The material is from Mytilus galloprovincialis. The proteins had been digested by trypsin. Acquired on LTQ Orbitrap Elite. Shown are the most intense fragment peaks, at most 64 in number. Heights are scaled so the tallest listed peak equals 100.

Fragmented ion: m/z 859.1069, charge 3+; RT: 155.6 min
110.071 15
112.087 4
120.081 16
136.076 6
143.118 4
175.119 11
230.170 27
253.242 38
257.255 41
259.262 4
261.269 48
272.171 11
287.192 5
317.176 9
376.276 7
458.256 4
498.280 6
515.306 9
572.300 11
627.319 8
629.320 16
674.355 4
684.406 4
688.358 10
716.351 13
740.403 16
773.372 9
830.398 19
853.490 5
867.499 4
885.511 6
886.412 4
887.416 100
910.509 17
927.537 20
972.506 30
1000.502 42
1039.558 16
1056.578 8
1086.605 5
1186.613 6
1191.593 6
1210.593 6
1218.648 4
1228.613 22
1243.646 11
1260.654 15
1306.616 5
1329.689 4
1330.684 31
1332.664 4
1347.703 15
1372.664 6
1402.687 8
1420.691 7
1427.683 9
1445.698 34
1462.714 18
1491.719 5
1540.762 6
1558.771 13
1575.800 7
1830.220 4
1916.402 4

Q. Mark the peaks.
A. {"887.416": "b11", "1000.502": "b12", "1445.698": "y13-NH3", "1330.684": "y12-NH3", "972.506": "a12", "230.170": "cleaved tag", "1228.613": "b14", "927.537": "y8", "830.398": "b10", "910.509": "y8-NH3", "1039.558": "y9-NH3", "629.320": "b7", "740.403": "y6-NH3", "120.081": "F immonium", "1347.703": "y12", "716.351": "b8", "572.300": "b6", "1243.646": "y11-NH3", "272.171": "y2", "175.119": "y1", "688.358": "a8", "773.372": "b9", "515.306": "y4", "627.319": "y5-NH3", "1056.578": "y9", "1575.800": "y14", "498.280": "y4-NH3", "1372.664": "b16", "1210.593": "b14-H2O", "1186.613": "y10-NH3", "853.490": "y7-NH3", "287.192": "b1", "1329.689": "y12-H2O", "458.256": "b4", "674.355": "y12^2", "112.087": "R-NH3 immonium"}

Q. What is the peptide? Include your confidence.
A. [+229.1629]-GGGGGGGSGGGLLDSGFEGLLESRPR (prob. 0.99)

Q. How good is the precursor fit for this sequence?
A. Since the calculated m/z is 859.1069, the error works out to 0.0 ppm.

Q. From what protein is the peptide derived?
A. Centrosome and spindle pole-associated protein 1 (MGAL_10B019542, A0A8B6C2U8), residues 981 to 1006.